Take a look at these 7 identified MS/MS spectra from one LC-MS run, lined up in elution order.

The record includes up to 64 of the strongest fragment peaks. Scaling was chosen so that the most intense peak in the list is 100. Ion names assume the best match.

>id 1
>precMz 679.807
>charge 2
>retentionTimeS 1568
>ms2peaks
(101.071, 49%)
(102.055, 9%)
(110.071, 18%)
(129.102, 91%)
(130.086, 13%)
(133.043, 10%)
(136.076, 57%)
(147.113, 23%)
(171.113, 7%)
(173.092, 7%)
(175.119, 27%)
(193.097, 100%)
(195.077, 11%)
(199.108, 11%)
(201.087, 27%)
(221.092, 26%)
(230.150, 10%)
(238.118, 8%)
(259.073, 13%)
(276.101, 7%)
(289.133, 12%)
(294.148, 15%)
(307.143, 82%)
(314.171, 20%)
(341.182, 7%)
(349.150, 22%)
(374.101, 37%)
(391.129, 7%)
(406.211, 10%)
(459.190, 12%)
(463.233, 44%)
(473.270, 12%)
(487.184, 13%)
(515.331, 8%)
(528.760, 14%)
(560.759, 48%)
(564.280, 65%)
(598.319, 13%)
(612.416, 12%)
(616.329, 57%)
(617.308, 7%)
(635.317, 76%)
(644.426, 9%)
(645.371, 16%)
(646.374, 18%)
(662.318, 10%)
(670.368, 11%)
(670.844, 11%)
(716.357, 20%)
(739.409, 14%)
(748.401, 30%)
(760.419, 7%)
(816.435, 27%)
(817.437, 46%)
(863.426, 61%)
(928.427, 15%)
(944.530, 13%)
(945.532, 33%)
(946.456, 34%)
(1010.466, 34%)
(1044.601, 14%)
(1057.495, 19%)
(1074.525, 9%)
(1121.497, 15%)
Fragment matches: {"immonium Q": 101.071, "y1-H2O": 129.102, "y1-NH3": 130.086, "immonium C(cam)": 133.043, "immonium Y": 136.076, "y1": 147.113, "internal AT": 173.092, "a2": 193.097, "b2": 221.092, "internal QM[+15.9949]": 276.101, "y2-H2O": 289.133, "y2": 307.143, "b3": 349.150, "internal QM[+15.9949]D": 391.129, "y3": 406.211, "y4": 463.233, "y10-H2O++": 560.759, "y5": 564.280, "y6-H2O": 617.308, "y6": 635.317, "y7": 748.401, "y8": 863.426, "y9": 1010.466, "y10-CH4SO": 1074.525, "y10-NH3": 1121.497}
Possible identities:
- GYQM[+15.9949]DLATGVC[+57.0215]K (0.99)

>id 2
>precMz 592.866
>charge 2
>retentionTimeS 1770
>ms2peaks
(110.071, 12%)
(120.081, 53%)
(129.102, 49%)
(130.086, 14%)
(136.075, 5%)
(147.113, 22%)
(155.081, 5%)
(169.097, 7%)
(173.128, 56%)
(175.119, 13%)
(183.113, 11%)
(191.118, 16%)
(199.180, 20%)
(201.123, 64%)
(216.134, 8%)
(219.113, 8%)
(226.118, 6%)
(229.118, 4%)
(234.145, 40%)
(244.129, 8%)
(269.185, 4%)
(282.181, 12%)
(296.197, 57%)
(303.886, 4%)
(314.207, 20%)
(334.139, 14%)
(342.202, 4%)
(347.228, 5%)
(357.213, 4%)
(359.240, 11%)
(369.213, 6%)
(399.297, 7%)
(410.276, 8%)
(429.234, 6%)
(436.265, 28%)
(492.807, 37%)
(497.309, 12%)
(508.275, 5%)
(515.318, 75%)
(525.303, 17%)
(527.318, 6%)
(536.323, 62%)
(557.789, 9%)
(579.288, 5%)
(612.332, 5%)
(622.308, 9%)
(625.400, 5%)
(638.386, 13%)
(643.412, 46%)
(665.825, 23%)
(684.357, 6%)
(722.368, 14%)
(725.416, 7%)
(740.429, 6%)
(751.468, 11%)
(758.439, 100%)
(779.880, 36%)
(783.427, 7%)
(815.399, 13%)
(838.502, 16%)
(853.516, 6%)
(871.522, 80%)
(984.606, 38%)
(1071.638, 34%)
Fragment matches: {"y1-H2O": 129.102, "y1-NH3": 130.086, "y1": 147.113, "internal PA": 169.097, "a2": 173.128, "b2-H2O": 183.113, "b2": 201.123, "y2-H2O": 216.134, "internal ID": 229.118, "y2": 234.145, "internal DK": 244.129, "internal PAI": 282.181, "b3-H2O": 296.197, "b3": 314.207, "internal LID": 342.202, "y3": 347.228, "internal IDK": 357.213, "internal PAIS": 369.213, "internal KPAI": 410.276, "internal SLID": 429.234, "y8++": 436.265, "y9++": 492.807, "y5-H2O": 497.309, "y5": 515.318, "y10-H2O++": 527.318, "y10++": 536.323, "y6-H2O": 625.400, "y6": 643.412, "y7-H2O": 740.429, "y7": 758.439, "b8": 838.502, "y8-H2O": 853.516, "y8": 871.522, "y9": 984.606, "y10": 1071.638}
Possible identities:
- ISLIDKPAISK (0.99)

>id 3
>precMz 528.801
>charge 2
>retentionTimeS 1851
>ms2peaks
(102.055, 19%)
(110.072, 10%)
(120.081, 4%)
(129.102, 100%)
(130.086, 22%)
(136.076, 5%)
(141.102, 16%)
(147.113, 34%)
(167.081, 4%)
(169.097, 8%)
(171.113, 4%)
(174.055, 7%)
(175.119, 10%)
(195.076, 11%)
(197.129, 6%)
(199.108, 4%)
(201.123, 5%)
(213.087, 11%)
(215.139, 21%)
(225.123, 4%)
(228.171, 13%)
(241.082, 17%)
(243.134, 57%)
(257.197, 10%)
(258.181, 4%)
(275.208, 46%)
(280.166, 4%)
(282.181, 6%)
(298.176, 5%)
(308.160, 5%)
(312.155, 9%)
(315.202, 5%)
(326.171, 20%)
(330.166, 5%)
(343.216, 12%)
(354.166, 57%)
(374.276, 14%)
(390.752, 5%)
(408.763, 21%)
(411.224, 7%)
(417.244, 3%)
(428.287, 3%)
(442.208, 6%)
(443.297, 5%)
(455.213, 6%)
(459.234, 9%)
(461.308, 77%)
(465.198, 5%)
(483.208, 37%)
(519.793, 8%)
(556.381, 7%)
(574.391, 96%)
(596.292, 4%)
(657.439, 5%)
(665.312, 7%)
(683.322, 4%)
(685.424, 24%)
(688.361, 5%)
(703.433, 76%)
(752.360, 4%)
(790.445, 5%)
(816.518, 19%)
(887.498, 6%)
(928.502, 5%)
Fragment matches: {"immonium E": 102.055, "y1-H2O": 129.102, "y1-NH3": 130.086, "y1": 147.113, "internal LS": 201.123, "a2": 213.087, "internal EL-CO": 215.139, "internal EL-H2O": 225.123, "internal VK": 228.171, "b2": 241.082, "internal EL": 243.134, "y2-H2O": 257.197, "y2-NH3": 258.181, "y2": 275.208, "internal ELS-H2O": 312.155, "internal SVK": 315.202, "a3": 326.171, "internal ELS": 330.166, "y6-H2O++": 343.216, "b3": 354.166, "y3": 374.276, "y7++": 408.763, "internal LSVK": 428.287, "y4-H2O": 443.297, "a4": 455.213, "y4": 461.308, "b4-H2O": 465.198, "b4": 483.208, "precursor-H2O++": 519.793, "y5-H2O": 556.381, "y5": 574.391, "b5": 596.292, "b6-H2O": 665.312, "b6": 683.322, "y6-H2O": 685.424, "y6": 703.433, "y7": 816.518}
Possible identities:
- [-17.0265]-QELELSVKK (0.99)

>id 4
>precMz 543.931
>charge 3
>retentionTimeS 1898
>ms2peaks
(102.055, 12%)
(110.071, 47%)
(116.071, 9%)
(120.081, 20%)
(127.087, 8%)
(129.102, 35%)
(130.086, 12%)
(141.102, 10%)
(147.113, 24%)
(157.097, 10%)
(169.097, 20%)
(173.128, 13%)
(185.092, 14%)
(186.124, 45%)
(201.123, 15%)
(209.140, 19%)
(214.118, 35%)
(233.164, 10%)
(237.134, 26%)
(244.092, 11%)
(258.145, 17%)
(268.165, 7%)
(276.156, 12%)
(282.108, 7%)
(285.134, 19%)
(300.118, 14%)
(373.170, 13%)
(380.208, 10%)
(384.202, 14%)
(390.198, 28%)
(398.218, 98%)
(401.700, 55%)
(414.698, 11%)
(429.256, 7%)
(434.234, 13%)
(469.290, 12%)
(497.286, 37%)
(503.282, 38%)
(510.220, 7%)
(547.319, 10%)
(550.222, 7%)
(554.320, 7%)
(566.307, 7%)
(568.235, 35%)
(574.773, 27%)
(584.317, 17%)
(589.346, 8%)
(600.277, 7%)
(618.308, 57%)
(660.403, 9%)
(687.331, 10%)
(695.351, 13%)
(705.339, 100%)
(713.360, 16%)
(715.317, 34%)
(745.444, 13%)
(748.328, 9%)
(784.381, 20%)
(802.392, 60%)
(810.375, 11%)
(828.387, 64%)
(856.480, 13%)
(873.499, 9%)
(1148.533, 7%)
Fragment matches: {"immonium E": 102.055, "immonium H": 110.071, "immonium F": 120.081, "y1-H2O": 129.102, "y1-NH3": 130.086, "y1": 147.113, "internal PS-CO": 157.097, "internal PS": 185.092, "internal HV-CO": 209.140, "a2": 233.164, "internal HV": 237.134, "internal NE": 244.092, "y2-H2O": 258.145, "y2": 276.156, "internal DPS-H2O": 282.108, "internal FH": 285.134, "internal DPS": 300.118, "y3-NH3": 373.170, "b3-H2O": 380.208, "internal FHV": 384.202, "y3": 390.198, "b3": 398.218, "y7++": 401.700, "b7++": 414.698, "a4": 469.290, "b4": 497.286, "y4": 503.282, "b5-H2O": 566.307, "b5": 584.317, "y5": 618.308, "y6-H2O": 687.331, "b6-H2O": 695.351, "y6": 705.339, "b6": 713.360, "y7-H2O": 784.381, "y7": 802.392, "b7-H2O": 810.375, "b7": 828.387}
Possible identities:
- LFHVSEDPSDLNEK (0.99)

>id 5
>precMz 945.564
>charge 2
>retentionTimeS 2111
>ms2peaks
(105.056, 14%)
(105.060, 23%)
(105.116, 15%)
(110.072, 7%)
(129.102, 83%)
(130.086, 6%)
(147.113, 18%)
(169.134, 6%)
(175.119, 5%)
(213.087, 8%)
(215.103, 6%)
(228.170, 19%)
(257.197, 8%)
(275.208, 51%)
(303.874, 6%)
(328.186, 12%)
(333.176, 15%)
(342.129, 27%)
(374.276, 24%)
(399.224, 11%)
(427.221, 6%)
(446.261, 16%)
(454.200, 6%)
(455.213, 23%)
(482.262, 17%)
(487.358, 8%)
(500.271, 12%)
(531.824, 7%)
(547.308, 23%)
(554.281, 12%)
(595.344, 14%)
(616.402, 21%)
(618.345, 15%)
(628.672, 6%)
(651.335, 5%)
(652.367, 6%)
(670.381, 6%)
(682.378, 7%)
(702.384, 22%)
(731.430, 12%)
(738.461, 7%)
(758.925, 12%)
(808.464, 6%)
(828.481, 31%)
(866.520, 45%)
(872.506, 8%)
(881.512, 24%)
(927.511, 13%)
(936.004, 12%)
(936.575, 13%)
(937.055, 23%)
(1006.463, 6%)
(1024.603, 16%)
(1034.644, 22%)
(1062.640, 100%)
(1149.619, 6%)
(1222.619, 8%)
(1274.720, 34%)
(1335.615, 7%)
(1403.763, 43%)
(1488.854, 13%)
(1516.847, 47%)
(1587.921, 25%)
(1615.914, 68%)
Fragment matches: {"y1-H2O": 129.102, "y1-NH3": 130.086, "y1": 147.113, "internal PD": 213.087, "internal VK": 228.170, "y2-H2O": 257.197, "y2": 275.208, "internal PDE": 342.129, "y3": 374.276, "internal PDEI": 455.213, "y4": 487.358, "b10++": 531.824, "internal PDEIV": 554.281, "y5": 616.402, "internal PVPDEI": 651.335, "internal PDEIVK": 682.378, "b13++": 702.384, "y6": 731.430, "b7": 738.461, "b14++": 758.925, "b15++": 808.464, "y7": 828.481, "b8": 866.520, "b16++": 872.506, "precursor-NH3++": 937.055, "y9": 1024.603, "a10": 1034.644, "b10": 1062.640, "b12": 1274.720, "b13": 1403.763, "a14": 1488.854, "b14": 1516.847, "a15": 1587.921, "b15": 1615.914}
Possible identities:
- IRVGLQAQPVPDEIVKK (0.98)

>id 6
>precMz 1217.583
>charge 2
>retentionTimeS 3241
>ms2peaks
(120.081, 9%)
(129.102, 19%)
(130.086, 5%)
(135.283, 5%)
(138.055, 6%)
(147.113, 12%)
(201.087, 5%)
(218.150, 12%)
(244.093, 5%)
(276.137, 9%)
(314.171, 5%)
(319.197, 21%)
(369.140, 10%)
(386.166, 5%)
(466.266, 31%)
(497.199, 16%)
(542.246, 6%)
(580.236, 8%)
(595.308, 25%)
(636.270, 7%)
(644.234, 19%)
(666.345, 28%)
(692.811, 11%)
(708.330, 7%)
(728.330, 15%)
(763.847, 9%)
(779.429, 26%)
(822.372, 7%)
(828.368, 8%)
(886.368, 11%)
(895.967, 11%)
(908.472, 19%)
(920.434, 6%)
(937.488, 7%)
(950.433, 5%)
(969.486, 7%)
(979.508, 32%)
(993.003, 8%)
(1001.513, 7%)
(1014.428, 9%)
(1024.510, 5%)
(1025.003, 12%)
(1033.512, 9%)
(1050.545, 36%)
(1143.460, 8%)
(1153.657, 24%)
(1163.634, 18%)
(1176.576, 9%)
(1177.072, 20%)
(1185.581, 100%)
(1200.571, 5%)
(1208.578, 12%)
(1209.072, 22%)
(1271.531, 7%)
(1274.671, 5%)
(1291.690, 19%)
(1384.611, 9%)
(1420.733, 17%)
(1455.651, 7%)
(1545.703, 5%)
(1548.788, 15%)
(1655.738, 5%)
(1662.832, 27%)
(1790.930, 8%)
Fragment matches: {"immonium F": 120.081, "y1-H2O": 129.102, "y1-NH3": 130.086, "y1": 147.113, "internal AE": 201.087, "y2": 218.150, "internal DQ": 244.093, "internal M[+15.9949]K": 276.137, "internal AEL": 314.171, "y3": 319.197, "b4": 369.140, "internal QEQ": 386.166, "y4": 466.266, "b5": 497.199, "b6-CH4SO": 580.236, "y5": 595.308, "b11++": 636.270, "b6": 644.234, "y6": 666.345, "b12++": 692.811, "b7-CH4SO": 708.330, "b13++": 728.330, "b14++": 763.847, "y7": 779.429, "b8-CH4SO": 822.372, "b15++": 828.368, "b8": 886.368, "y16++": 895.967, "y8": 908.472, "b17++": 920.434, "y17-CH4SO++": 937.488, "b9-CH4SO": 950.433, "y17++": 969.486, "y9": 979.508, "y18-CH4SO++": 1001.513, "b9": 1014.428, "y18-H2O++": 1024.510, "y18-NH3++": 1025.003, "y18++": 1033.512, "y10": 1050.545, "y11": 1163.634, "precursor-CH4SO++": 1185.581, "precursor-H2O++": 1208.578, "precursor-NH3++": 1209.072, "b11": 1271.531, "y12-NH3": 1274.671, "y12": 1291.690, "b12": 1384.611, "y13": 1420.733, "b13": 1455.651, "y14": 1548.788, "b15": 1655.738, "y15": 1662.832, "y16": 1790.930}
Possible identities:
- [-17.0265]-QAADQM[+15.9949]KNQEQLAAELAEFTAK (0.99)

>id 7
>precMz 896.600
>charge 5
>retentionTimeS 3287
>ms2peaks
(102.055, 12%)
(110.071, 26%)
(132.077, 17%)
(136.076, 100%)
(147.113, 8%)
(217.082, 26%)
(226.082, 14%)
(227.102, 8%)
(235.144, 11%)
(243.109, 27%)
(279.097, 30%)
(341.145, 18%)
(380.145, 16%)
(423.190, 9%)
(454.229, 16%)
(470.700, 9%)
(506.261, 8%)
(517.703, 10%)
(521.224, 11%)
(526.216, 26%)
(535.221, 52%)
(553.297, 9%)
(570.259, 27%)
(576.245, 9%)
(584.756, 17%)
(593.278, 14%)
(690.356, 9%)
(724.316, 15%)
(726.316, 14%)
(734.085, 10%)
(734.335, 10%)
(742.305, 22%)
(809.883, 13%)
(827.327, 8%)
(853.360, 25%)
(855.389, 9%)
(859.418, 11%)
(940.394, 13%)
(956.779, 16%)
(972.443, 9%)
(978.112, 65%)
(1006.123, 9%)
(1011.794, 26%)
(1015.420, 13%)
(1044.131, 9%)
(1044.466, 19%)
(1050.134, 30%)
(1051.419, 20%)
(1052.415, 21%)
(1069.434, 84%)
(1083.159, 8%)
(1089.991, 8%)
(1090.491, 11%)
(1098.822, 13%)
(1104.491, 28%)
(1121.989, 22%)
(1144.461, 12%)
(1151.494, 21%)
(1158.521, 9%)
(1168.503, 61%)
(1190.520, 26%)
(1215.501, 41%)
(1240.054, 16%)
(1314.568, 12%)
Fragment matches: {"immonium E": 102.055, "immonium H": 110.071, "immonium Y": 136.076, "y1": 147.113, "internal ES": 217.082, "b2-NH3": 226.082, "internal PE": 227.102, "b2": 243.109, "internal YD": 279.097, "internal PEN": 341.145, "internal YDT": 380.145, "y3": 423.190, "internal PENI": 454.229, "b8++": 470.700, "y4-CH4SO": 506.261, "b9-H2O++": 526.216, "b9++": 535.221, "internal PENIV": 553.297, "y4": 570.259, "b10++": 584.756, "b5": 593.278, "internal PENIVH": 690.356, "b6": 724.316, "y12++": 726.316, "y6": 742.305, "b7": 853.360, "y7": 855.389, "b8": 940.394, "y26+++": 978.112, "y27+++": 1011.794, "y8": 1015.420, "y28+++": 1050.134, "b9-H2O": 1051.419, "b9-NH3": 1052.415, "b9": 1069.434, "y20-CH4SO++": 1089.991, "y20-CH4SO++ 13C": 1090.491, "y29+++": 1104.491, "y20++": 1121.989, "y9": 1144.461, "y21-CH4SO++": 1158.521, "b10": 1168.503, "y21++": 1190.520, "y10": 1215.501, "y22++": 1240.054, "y11": 1314.568}
Possible identities:
- NQNVHMESEVYDTPENIVHGSGSQLFDHVAEC[+57.0215]LGDFM[+15.9949]EK (0.99)

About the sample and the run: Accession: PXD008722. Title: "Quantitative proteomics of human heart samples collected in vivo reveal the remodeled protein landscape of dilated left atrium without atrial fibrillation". Derived from Homo sapiens. Recorded for this sample: material: right atrium biopsy; clinical group: mitral valve regurgitation; fraction: 11. Digestion enzyme: trypsin. Data were collected with HCD fragmentation on Q Exactive.